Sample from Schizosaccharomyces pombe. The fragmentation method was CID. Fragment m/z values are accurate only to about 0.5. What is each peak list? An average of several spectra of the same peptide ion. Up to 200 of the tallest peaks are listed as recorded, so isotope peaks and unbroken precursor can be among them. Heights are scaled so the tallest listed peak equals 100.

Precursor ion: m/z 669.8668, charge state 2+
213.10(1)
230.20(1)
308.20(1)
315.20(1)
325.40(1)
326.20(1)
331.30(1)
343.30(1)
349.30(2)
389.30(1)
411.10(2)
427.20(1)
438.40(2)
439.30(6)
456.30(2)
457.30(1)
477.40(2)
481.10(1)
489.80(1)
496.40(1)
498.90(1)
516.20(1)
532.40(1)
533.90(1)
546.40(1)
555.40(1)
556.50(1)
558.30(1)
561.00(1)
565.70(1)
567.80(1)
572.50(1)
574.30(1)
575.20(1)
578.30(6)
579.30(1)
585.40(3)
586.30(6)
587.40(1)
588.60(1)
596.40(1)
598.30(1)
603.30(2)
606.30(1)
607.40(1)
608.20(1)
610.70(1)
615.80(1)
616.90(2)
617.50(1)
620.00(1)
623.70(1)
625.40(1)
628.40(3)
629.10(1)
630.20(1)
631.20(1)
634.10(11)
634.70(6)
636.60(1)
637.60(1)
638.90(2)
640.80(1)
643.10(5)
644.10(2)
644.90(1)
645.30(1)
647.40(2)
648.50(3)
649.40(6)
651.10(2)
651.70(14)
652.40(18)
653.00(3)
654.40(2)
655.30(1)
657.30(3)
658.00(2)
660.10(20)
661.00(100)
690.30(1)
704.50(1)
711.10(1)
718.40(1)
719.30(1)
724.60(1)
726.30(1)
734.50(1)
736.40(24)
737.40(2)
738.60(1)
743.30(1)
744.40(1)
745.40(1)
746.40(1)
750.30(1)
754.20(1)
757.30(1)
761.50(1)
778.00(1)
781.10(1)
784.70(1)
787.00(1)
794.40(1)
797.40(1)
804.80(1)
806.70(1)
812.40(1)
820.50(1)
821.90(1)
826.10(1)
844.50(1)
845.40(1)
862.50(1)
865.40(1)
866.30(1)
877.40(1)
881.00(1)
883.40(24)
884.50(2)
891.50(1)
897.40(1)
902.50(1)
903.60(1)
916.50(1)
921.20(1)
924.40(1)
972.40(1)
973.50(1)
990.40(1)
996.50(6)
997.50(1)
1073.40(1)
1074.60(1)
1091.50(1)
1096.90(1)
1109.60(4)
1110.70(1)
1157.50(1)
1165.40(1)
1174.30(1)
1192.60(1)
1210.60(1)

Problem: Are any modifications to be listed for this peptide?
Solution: No, nothing to report.

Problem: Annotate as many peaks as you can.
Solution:
| m/z | ion |
|---|---|
| 578.30 | y5 |
| 649.40 | y6 +A |
| 736.40 | y7 +S |
| 883.40 | y8 +F |
| 996.50 | y9 +L |
| 1109.60 | y10 +L |
| 456.30 | b4 |
| 603.30 | b5 +F |
| 439.30 | b4-NH3 |
| 585.40 | b5-H2O |
| 586.30 | b5-NH3 |
| 661.00 | precursor-H2O^2 |
| 457.30 | b4+i |
| 579.30 | y5+i |
| 587.40 | b5-NH3+i |
| 737.40 | y7+i |
| 884.50 | y8+i |
| 997.50 | y9+i |
| 1110.70 | y10+i |

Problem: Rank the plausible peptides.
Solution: QTLLFSATQTTK
Probability correct: 0.99
Alternative assignments: none close